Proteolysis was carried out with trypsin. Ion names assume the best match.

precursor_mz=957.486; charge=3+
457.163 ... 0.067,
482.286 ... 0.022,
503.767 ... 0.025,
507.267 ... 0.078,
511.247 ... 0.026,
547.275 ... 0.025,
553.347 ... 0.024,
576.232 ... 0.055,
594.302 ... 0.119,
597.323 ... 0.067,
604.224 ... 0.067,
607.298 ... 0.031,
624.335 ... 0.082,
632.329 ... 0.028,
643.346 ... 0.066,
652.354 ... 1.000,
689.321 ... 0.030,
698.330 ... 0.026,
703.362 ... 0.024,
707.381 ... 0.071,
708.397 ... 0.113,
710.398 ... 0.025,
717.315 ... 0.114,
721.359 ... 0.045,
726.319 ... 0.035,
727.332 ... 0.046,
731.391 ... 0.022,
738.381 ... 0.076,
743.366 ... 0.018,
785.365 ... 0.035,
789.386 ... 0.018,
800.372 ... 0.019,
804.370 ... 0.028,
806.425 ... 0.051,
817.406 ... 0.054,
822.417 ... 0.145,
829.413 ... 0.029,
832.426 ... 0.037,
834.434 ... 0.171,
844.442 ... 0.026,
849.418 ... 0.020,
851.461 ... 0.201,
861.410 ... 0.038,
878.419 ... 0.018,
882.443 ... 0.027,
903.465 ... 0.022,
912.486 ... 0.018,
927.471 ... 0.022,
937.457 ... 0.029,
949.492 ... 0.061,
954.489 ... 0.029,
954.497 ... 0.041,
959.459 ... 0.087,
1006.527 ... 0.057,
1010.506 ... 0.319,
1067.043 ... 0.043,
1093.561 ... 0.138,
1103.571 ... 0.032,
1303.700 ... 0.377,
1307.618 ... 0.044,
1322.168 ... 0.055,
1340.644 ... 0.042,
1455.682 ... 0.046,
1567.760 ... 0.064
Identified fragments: 507.267 -> y4, 594.302 -> y5 +S, 707.381 -> y6 +L, 822.417 -> y7 +D, 1006.527 -> y8 +K[Propionyl], 503.767 -> y8++, 1093.561 -> y9 +S, 1303.700 -> y11 +PL, 652.354 -> y11++, 1010.506 -> y17++, 1067.043 -> y18++ +L, 1322.168 -> y23++, 511.247 -> b5, 738.381 -> b7 +NL, 851.461 -> b8 +L, 1307.618 -> b12, 1567.760 -> b14 +FL, 643.346 -> y11-H2O++, 721.359 -> b7-NH3, 834.434 -> b8-NH3, 597.323 -> internal PLSK[Propionyl]D, 604.224 -> internal PEDDF, 624.335 -> internal PEGNLL
Best hit: NLPEGNLLPEDDFLPLSK[Propionyl]DLSFQGR
Posterior probability: 0.85
Not ruled out: another sequence or form [0.15]
Modified residues: propionylation on K18
Monoisotopic mass: 2869.4498 Da
Backbone bonds with an ion: 12 of 24
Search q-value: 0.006
Observed mass: 2869.436 Da